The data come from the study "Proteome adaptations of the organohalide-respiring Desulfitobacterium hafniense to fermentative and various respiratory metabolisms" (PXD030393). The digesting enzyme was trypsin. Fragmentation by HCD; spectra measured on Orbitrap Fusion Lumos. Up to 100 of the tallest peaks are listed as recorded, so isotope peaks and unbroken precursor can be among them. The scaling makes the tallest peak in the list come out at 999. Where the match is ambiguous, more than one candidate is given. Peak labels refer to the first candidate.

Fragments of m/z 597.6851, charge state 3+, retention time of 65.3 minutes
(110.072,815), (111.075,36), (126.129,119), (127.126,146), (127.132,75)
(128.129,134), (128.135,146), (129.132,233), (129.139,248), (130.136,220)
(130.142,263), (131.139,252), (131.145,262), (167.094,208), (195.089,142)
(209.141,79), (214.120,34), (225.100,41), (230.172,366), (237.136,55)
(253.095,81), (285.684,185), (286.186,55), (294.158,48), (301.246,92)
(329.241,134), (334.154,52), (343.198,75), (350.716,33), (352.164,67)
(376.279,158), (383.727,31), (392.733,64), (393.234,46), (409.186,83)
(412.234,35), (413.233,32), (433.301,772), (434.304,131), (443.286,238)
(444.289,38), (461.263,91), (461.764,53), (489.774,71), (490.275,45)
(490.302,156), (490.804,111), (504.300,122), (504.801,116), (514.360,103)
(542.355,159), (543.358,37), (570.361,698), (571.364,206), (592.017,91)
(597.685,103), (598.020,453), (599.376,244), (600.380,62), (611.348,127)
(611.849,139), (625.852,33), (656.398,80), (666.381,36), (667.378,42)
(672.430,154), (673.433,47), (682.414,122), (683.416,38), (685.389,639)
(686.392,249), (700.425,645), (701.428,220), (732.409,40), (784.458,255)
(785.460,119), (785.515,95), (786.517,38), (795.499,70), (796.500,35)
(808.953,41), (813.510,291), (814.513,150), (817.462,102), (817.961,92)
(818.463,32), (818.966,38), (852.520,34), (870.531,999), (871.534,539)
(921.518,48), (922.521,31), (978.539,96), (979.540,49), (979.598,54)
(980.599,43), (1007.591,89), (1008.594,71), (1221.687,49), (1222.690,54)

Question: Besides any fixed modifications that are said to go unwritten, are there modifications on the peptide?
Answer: Yes, namely a TMT 6/10/11-plex tag on the N-terminus and a TMT 6/10/11-plex tag on K13.

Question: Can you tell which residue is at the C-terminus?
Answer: Lysine (K)

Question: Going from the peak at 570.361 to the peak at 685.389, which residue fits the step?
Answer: The distance between the peaks is 115.028, which fits the residue mass of aspartate (D), 115.027.

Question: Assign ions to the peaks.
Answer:
376.279 → y1
433.301 → y2
570.361 → y3
285.684 → y3 2+
685.389 → y4
343.198 → y4 2+
784.458 → y5
392.733 → y5 2+
921.518 → y6
461.263 → y6 2+
978.539 → y7
489.774 → y7 2+
329.241 → b1
443.286 → b2
542.355 → b3
599.376 → b4
700.425 → b5
813.510 → b6
870.531 → b7
1007.591 → b8
504.300 → b8 2+
1221.687 → b10
611.348 → b10 2+
667.378 → y4-H2O
383.727 → y5-H2O 2+
682.414 → b5-H2O
795.499 → b6-H2O
852.520 → b7-H2O
301.246 → a1
514.360 → a3
672.430 → a5
785.515 → a6
979.598 → a8
597.685 → parent 3+
167.094 → int GH-CO
195.089 → int GH
209.141 → int HV-CO
214.120 → int NV
225.100 → int DH-CO
237.136 → int HV
253.095 → int DH
294.158 → int GHV
352.164 → int HVD
409.186 → int GHVD
110.072 → immonium H
230.172 → tag ion
126.129 → tag reporter
127.126 → tag reporter
127.132 → tag reporter
128.129 → tag reporter
128.135 → tag reporter
129.132 → tag reporter
129.139 → tag reporter
130.136 → tag reporter
130.142 → tag reporter
131.139 → tag reporter
131.145 → tag reporter
111.075 → immonium H isotope
286.186 → y3 2+ isotope
393.234 → y5 2+ isotope
434.304 → y2 isotope
444.289 → b2 isotope
461.764 → y6 2+ isotope
490.275 → y7 2+ isotope
504.801 → b8 2+ isotope
543.358 → b3 isotope
571.364 → y3 isotope
600.380 → b4 isotope
611.849 → b10 2+ isotope
673.433 → a5 isotope
683.416 → b5-H2O isotope
686.392 → y4 isotope
701.428 → b5 isotope
785.460 → y5 isotope
786.517 → a6 isotope
796.500 → b6-H2O isotope
814.513 → b6 isotope
871.534 → b7 isotope
922.521 → y6 isotope
979.540 → y7 isotope
980.599 → a8 isotope
1008.594 → b8 isotope
1222.690 → b10 isotope

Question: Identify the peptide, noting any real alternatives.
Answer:
* (tmt)-VNVGTIGHVDHGK(tmt), 0.99

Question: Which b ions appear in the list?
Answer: b1, b2, b3, b4, b5, b6, b7, b8 and b10.

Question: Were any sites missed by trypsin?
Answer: No missed sites.